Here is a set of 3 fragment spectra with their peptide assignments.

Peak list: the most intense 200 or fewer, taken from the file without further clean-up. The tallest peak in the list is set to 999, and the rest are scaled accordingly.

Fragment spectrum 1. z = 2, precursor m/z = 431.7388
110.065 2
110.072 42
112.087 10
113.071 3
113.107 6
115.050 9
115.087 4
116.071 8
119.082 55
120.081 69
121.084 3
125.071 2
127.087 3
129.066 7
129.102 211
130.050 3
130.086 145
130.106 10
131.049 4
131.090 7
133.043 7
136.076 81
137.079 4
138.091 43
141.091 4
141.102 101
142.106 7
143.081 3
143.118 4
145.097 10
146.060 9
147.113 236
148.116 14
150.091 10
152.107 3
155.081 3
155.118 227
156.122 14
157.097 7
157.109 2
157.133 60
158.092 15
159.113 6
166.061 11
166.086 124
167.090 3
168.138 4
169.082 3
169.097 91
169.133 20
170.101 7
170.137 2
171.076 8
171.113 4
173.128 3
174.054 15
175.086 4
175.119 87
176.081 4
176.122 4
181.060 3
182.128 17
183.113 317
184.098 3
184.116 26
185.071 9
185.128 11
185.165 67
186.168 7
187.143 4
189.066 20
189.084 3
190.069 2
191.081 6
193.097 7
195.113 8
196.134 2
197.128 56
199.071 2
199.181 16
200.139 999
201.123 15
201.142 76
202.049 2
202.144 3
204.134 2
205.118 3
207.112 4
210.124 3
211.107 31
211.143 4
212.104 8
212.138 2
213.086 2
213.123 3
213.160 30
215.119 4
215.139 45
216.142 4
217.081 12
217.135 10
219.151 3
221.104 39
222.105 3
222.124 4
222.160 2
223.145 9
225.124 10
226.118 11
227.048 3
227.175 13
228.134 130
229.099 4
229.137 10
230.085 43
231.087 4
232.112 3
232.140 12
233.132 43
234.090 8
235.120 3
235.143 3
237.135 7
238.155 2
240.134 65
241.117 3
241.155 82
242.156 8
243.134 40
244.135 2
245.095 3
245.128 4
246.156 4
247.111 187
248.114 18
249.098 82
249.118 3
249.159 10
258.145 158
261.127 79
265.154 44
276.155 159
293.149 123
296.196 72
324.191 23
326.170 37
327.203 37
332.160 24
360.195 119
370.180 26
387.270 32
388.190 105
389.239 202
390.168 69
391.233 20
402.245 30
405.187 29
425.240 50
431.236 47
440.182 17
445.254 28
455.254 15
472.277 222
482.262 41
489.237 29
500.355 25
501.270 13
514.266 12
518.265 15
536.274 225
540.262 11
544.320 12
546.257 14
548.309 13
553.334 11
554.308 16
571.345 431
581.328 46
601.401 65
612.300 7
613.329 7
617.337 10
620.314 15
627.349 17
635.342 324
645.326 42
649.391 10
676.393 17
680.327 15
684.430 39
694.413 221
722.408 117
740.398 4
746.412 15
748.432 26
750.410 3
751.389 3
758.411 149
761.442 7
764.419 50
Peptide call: NLVM(+15.99)LEK
Confidence: 99%
Other possibilities: nothing close
Mods: oxidation on M4 | Explained intensity: 47% | Bonds covered: 6 of 6
Fragment matches: 129.102 is y1-H2O | 130.086 is y1-NH3 | 130.106 is y1-H2O isotope | 131.090 is y1-NH3 isotope | 147.113 is y1 | 148.116 is y1 isotope | 200.139 is a2 | 201.142 is a2 isotope | 202.144 is a2 2nd isotope | 210.124 is b2-H2O | 211.107 is b2-NH3 | 228.134 is b2 | 229.137 is b2 isotope | 258.145 is y2-H2O | 276.155 is y2 | 327.203 is b3 | 360.195 is internal-LVM(+15.99) | 389.239 is y3 | 390.168 is internal-M(+15.99)LE | 472.277 is y4-CH4SO | 489.237 is internal-VM(+15.99)LE | 518.265 is y4-H2O | 536.274 is y4 | 571.345 is y5-CH4SO | 617.337 is y5-H2O | 635.342 is y5 | 684.430 is y6-CH4SO | 748.432 is y6

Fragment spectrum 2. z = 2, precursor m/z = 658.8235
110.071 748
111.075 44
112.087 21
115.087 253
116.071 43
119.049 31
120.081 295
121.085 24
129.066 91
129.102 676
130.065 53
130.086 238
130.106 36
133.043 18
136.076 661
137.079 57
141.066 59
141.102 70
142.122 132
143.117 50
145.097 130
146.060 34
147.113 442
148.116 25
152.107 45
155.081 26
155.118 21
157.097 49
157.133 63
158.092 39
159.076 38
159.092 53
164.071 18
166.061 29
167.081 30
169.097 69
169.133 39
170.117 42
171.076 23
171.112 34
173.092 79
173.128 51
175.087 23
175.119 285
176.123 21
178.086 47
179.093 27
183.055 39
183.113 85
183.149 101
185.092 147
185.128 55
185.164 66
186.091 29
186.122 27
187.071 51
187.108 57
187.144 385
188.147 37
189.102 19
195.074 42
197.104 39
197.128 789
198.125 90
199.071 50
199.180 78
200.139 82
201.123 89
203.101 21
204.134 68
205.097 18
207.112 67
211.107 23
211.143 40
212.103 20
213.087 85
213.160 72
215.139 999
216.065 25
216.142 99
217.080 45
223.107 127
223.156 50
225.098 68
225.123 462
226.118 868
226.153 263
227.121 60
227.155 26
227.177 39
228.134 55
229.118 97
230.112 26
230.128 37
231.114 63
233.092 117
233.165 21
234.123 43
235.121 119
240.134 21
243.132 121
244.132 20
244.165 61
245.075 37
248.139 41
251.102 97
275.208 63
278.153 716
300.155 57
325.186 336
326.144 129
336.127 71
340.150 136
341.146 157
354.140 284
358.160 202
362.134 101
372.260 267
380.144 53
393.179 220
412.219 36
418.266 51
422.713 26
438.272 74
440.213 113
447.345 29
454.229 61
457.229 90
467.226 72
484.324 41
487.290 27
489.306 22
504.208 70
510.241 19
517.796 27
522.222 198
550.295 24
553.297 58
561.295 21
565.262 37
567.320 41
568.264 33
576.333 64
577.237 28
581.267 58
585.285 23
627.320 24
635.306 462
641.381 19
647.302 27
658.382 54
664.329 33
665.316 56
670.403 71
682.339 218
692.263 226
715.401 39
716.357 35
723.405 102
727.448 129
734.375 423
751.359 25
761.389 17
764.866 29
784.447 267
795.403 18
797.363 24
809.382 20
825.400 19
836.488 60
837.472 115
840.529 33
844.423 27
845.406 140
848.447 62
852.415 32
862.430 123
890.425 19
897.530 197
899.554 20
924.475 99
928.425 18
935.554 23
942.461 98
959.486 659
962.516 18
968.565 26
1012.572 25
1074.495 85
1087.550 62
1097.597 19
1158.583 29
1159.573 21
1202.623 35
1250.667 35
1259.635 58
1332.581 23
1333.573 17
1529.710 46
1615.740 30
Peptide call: ELDPQVLEDMK
Confidence: 99%
Other possibilities: nothing close
Mods: none | Explained intensity: 37% | Bonds covered: 9 of 10
Fragment matches: 129.102 is y1-H2O | 130.086 is y1-NH3 | 130.106 is y1-H2O isotope | 147.113 is y1 | 148.116 is y1 isotope | 215.139 is a2 | 216.142 is a2 isotope | 225.123 is b2-H2O | 243.132 is b2 | 278.153 is y2 | 325.186 is internal-PQV | 340.150 is b3-H2O | 341.146 is internal-DPQ | 358.160 is b3 | 393.179 is y3 | 422.713 is y7-H2O++ | 438.272 is internal-PQVL | 440.213 is internal-DPQV | 454.229 is internal-LDPQ | 457.229 is internal-VLED | 504.208 is y4-H2O | 522.222 is y4 | 565.262 is b5-H2O | 635.306 is y5 | 664.329 is b6-H2O | 665.316 is b6-NH3 | 682.339 is b6 | 716.357 is y6-H2O | 734.375 is y6 | 844.423 is y7-H2O | 845.406 is y7-NH3 | 862.430 is y7 | 942.461 is y8-NH3 | 959.486 is y8

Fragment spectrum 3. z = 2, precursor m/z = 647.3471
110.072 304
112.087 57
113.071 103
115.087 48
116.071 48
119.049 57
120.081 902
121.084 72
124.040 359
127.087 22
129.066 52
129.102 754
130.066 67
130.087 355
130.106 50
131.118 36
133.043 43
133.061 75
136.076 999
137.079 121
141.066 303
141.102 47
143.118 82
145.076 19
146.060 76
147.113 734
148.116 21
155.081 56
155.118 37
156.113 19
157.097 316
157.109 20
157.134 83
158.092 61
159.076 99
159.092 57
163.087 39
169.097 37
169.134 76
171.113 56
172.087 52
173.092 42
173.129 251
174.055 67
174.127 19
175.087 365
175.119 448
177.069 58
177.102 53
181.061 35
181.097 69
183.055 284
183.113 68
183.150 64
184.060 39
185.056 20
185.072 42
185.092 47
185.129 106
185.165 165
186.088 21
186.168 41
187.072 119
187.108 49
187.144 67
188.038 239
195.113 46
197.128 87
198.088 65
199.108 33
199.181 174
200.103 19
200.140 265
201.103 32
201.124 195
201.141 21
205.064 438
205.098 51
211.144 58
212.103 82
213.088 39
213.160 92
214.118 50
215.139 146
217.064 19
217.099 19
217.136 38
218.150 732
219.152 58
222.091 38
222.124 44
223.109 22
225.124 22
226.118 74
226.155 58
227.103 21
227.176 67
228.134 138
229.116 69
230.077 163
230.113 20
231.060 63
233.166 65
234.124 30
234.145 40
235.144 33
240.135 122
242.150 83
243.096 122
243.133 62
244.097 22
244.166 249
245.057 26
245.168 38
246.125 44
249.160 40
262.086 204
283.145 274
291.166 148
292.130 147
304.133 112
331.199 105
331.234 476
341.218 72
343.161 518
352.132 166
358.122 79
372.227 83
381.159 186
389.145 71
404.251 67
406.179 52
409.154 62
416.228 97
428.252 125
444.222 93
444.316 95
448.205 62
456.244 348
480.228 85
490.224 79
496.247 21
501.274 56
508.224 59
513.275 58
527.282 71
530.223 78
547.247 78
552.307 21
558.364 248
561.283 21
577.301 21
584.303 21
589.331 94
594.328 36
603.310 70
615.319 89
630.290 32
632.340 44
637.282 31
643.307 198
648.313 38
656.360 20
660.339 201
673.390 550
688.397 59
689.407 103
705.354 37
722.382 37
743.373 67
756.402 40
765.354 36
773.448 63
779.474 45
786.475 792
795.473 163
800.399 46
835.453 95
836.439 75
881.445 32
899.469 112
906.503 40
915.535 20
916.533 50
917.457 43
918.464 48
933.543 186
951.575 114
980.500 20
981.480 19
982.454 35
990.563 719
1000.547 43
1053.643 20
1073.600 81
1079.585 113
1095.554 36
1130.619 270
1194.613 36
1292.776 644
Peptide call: VGM(+15.99)GFIDNIIAK
Confidence: 99%
Other possibilities: nothing close
Mods: oxidation on M3 | Explained intensity: 41% | Bonds covered: 11 of 11
Fragment matches: 120.081 is imm F | 121.084 is imm F isotope | 129.102 is a2 | 130.087 is y1-NH3 | 130.106 is a2 isotope | 147.113 is y1 | 148.116 is y1 isotope | 157.097 is b2 | 200.140 is y2-H2O | 201.124 is y2-NH3 | 201.141 is y2-H2O isotope | 218.150 is y2 | 219.152 is y2 isotope | 240.135 is b3-CH4SO | 262.086 is internal-GM(+15.99)G | 304.133 is b3 | 331.234 is y3 | 341.218 is internal-NII | 343.161 is internal-IDN | 352.132 is internal-M(+15.99)GF | 409.154 is internal-GM(+15.99)GF | 444.222 is b5-CH4SO | 444.316 is y4 | 456.244 is internal-IDNI | 480.228 is a5 | 508.224 is b5 | 558.364 is y5 | 656.360 is y6-NH3 | 673.390 is y6 | 786.475 is y7 | 899.469 is b9-CH4SO | 915.535 is y8-H2O | 933.543 is y8 | 990.563 is y9 | 1073.600 is y10-CH4SO | 1130.619 is y11-CH4SO | 1194.613 is y11

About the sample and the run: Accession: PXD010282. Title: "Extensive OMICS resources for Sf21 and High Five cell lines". Species listed for the study: Spodoptera frugiperda and Trichoplusia ni. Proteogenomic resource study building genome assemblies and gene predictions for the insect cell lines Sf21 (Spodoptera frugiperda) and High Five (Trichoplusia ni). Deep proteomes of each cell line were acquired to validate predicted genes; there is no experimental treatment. Digestion was done with trypsin. Fragment m/z values are singly charged equivalents where a charge could be assigned, and as recorded otherwise.